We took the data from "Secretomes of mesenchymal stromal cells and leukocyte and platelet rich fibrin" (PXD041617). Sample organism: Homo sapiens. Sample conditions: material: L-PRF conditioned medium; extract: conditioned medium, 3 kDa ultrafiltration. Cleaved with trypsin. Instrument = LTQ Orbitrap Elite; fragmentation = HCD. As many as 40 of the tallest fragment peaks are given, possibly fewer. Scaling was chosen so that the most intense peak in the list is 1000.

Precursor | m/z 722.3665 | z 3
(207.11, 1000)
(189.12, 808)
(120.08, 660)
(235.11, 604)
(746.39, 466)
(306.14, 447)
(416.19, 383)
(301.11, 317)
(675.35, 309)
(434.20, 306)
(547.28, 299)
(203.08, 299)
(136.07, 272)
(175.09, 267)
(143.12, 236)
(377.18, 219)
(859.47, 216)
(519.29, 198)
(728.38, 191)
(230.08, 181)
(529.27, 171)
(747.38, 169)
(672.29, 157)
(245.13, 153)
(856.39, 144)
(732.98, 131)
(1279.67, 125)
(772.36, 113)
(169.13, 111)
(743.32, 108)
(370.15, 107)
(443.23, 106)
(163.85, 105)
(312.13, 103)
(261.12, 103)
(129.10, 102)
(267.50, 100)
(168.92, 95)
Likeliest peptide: SFAAGIQALGGTNINDAMLMAV
Probability correct: 0.90
Alternatives: none close
Molecular formula: C93H153N25O30S2 | Monoisotopic mass: 2164.0657 Da | Backbone bonds with an ion: 9 of 21 | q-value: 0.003 | Protein: Inter-alpha-trypsin inhibitor heavy chain H4 (ITIH4, Q14624) | Protein positions: 339-360 | Species: Homo sapiens | Peptide ends: one end was not made by the enzyme | Residues the ladder does not order: S1-F2, G10-M20, A21-V22
Fragment annotation: 189.12: y2, 235.11: b2, 306.14: b3, 377.18: b4, 434.20: b5, 547.28: b6, 675.35: b7, 746.39: b8, 859.47: b9, 416.19: b5-H2O, 529.27: b6-H2O, 728.38: b8-H2O, 207.11: a2, 519.29: a6, 175.09: int(AM-CO), 203.08: int(AM), 230.08: int(ND), 245.13: int(ML), 301.11: int(NDA), 443.23: int(TNIN), 120.08: immonium F